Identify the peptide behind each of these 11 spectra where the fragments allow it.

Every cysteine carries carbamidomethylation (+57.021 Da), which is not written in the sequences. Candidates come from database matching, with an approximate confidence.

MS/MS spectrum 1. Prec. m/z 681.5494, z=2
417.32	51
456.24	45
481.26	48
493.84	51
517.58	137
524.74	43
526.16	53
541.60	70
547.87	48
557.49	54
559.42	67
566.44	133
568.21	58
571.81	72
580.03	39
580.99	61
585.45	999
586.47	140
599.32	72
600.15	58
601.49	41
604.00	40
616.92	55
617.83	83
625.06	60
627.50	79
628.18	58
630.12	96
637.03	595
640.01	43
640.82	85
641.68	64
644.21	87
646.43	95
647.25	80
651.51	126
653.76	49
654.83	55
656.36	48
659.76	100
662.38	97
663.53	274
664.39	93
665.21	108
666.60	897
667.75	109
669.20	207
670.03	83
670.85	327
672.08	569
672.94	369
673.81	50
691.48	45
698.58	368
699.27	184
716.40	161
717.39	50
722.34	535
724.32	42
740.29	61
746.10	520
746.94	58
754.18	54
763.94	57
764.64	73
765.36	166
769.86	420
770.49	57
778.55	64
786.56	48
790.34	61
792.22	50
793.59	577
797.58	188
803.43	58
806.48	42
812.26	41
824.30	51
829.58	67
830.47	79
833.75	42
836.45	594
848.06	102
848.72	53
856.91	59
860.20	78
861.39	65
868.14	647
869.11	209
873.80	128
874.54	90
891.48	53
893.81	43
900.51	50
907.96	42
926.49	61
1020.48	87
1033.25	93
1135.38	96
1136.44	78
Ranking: no reliable match
Precursor neutral mass: 1361.084 Da

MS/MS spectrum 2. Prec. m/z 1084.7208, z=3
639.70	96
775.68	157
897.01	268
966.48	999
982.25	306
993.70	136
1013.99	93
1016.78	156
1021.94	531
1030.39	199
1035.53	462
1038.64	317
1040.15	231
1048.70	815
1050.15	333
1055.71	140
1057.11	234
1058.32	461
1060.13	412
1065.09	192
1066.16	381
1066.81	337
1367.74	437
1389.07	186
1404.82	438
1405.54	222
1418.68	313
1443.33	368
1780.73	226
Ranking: not identified
Precursor neutral mass: 3251.141 Da

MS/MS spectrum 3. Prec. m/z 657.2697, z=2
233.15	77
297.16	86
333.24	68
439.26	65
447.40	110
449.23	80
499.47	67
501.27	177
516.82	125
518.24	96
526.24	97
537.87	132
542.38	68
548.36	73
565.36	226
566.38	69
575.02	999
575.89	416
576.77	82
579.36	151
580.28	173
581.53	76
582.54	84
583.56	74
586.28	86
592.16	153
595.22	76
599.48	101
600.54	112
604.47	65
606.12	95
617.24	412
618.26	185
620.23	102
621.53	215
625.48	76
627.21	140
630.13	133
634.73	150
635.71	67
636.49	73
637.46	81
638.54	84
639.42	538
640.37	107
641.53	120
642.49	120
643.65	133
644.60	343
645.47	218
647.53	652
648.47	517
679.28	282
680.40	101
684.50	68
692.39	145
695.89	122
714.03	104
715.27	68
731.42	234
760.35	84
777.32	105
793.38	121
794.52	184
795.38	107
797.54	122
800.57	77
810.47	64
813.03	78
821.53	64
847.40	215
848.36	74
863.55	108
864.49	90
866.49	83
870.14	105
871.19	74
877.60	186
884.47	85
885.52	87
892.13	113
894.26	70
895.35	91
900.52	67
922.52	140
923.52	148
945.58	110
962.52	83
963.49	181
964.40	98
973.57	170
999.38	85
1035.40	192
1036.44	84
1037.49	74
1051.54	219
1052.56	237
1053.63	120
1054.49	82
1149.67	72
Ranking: no reliable match
Precursor neutral mass: 1312.525 Da

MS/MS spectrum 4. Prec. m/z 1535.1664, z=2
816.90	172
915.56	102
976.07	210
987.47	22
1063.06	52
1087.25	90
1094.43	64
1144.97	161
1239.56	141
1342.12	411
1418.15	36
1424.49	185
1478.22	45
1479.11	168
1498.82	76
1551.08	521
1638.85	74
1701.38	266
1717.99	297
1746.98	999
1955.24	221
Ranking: not identified
Precursor neutral mass: 3068.318 Da

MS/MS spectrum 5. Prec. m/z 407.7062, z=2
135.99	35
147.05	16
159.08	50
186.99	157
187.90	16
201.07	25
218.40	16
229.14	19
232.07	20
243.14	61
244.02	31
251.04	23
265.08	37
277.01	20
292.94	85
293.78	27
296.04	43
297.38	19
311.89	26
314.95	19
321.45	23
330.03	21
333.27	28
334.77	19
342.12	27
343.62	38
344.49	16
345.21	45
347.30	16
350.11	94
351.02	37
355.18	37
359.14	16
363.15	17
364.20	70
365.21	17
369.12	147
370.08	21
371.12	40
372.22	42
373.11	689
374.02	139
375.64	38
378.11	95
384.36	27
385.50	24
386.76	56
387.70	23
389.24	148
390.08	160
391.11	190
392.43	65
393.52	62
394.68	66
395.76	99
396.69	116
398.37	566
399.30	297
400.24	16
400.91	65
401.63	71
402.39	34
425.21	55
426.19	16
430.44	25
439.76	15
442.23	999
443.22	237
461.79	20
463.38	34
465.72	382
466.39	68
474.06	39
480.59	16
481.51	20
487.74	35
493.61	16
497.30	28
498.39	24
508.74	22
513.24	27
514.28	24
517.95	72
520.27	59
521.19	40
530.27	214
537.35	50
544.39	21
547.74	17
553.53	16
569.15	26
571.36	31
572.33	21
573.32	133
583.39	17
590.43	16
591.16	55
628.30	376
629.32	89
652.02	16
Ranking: {"DAGEPLGR": "85%", "none of these": "15%"}
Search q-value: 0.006 | Protein: Histidine kinase/HSP90-like ATPase domain-containing protein (KP509_07G049900, A0A8T2U9T2) | Precursor neutral mass: 813.398 Da | Stretches of unproven order: L6-R8
What each peak is: 345.21 is y3, 442.23 is y4, 571.36 is y5, 628.30 is y6, 350.11 is y7^2, 186.99 is b2, 373.11 is b4, 355.18 is b4-H2O, 159.08 is a2, 398.37 is precursor-H2O^2, 374.02 is b4+i, 443.22 is y4+i, 629.32 is y6+i

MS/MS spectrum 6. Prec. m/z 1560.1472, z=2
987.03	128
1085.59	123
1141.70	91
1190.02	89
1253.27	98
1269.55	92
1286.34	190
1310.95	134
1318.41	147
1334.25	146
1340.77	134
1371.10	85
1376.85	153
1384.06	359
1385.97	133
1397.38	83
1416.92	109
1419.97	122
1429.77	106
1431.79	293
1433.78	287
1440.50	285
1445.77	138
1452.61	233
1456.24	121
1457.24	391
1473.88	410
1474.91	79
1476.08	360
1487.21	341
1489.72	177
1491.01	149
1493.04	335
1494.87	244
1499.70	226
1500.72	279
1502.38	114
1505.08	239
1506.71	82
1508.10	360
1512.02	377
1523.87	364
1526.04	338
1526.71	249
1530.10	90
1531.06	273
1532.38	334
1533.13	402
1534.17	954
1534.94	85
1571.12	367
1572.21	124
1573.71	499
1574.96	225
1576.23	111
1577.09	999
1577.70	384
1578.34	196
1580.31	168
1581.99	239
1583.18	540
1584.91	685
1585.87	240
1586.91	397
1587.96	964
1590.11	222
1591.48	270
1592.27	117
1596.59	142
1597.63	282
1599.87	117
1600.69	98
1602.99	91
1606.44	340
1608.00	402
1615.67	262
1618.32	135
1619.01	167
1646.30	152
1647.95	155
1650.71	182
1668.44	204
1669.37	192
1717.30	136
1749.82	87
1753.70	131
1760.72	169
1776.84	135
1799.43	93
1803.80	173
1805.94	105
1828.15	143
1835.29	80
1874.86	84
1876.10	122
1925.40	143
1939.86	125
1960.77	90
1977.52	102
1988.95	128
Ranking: not identified
Precursor neutral mass: 3118.280 Da

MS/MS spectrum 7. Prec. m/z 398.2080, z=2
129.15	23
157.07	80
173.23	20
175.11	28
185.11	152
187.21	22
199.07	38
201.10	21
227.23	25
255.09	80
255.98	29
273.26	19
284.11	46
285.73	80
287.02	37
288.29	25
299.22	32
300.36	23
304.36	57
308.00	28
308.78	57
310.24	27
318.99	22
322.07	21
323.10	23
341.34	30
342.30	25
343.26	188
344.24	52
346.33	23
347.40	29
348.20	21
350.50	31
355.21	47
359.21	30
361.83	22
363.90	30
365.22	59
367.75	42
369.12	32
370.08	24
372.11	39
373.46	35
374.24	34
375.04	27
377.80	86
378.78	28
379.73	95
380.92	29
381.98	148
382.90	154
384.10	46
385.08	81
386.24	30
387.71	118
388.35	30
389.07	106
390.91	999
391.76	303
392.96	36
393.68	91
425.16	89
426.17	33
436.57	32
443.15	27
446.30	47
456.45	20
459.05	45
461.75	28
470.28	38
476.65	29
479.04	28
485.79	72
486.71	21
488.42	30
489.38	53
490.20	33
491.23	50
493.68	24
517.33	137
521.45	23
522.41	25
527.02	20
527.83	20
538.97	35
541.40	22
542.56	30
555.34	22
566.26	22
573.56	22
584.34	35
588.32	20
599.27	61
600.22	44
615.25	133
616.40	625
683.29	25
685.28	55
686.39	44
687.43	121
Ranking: none found
Precursor neutral mass: 794.401 Da

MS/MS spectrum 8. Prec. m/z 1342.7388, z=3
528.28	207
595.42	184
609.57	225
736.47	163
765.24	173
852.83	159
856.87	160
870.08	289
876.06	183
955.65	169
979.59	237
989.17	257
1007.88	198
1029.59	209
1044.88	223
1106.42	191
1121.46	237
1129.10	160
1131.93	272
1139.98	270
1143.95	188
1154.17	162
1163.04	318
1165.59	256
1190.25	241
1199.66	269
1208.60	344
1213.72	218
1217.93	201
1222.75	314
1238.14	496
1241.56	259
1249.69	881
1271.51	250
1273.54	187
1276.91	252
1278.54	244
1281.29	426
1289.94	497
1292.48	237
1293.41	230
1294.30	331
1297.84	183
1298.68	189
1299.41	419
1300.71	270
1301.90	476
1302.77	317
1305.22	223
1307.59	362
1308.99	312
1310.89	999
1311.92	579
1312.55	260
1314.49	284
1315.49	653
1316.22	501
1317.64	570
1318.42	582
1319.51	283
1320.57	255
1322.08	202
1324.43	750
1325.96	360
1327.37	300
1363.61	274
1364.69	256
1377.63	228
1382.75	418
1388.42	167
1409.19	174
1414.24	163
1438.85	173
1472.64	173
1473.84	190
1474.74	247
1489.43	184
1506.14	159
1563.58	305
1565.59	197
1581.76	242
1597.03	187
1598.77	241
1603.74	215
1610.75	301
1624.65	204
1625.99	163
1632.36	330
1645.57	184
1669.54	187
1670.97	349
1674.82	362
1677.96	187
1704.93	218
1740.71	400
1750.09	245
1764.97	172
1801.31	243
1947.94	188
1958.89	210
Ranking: unknown
Precursor neutral mass: 4025.195 Da

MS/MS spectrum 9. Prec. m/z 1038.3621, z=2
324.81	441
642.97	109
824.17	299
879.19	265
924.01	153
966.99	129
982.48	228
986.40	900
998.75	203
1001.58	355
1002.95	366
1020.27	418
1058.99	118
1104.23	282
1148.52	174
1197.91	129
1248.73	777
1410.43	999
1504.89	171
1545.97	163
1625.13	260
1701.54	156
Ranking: no confident match
Precursor neutral mass: 2074.710 Da

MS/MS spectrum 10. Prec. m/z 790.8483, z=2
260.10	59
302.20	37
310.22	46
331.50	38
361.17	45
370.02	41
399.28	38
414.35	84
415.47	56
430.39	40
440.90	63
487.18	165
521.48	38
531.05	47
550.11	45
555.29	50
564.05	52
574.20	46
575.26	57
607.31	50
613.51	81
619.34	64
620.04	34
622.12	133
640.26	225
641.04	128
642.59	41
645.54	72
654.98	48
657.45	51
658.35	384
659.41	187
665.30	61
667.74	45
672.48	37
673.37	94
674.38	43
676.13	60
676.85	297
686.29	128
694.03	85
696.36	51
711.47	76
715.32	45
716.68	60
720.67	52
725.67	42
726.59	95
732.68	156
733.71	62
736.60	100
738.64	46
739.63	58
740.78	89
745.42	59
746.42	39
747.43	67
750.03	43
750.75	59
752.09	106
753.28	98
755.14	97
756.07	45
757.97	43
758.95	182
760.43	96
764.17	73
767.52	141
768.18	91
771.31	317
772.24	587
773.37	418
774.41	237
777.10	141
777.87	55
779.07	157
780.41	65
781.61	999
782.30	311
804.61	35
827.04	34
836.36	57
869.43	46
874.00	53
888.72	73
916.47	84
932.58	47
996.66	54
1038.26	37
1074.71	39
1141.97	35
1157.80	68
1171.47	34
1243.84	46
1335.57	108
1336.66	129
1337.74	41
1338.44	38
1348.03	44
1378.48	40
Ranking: no reliable match
Precursor neutral mass: 1579.682 Da

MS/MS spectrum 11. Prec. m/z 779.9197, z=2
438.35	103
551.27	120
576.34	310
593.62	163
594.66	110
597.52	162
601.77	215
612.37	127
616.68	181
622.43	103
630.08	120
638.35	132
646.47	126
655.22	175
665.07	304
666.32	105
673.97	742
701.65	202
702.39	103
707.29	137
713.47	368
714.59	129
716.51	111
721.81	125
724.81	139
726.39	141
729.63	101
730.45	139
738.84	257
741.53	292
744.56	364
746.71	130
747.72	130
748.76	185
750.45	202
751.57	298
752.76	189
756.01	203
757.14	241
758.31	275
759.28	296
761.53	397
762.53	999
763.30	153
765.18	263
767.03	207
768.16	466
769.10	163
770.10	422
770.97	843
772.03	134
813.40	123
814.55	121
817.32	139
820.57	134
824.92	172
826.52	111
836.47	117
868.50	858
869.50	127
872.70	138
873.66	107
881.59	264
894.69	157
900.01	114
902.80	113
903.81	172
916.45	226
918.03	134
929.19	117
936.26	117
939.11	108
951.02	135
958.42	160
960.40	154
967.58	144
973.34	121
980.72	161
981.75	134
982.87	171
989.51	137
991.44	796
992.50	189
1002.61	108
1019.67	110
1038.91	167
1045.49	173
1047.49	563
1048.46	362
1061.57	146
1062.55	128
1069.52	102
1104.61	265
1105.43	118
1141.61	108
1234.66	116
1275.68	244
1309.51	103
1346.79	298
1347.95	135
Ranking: {"VIAGNLSEEEVTGLK": "75%", "none of these": "25%"}
Precursor neutral mass: 1557.825 Da
What each peak is: 646.47 is y6, 991.44 is y9, 1104.61 is y10, 1275.68 is y12, 1346.79 is y13, 673.97 is y13^2, 1141.61 is b11, 438.35 is b5-NH3, 551.27 is b6-NH3, 638.35 is b7-NH3 or y12^2, 770.97 is precursor-H2O^2, 992.50 is y9+i, 1105.43 is y10+i, 1347.95 is y13+i

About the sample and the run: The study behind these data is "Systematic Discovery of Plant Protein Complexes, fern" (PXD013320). Sample: Ceratopteris richardii. Proteins were cut into peptides with trypsin. The data come from Orbitrap Fusion. MS2 resolution: low (0.5 m/z tolerance).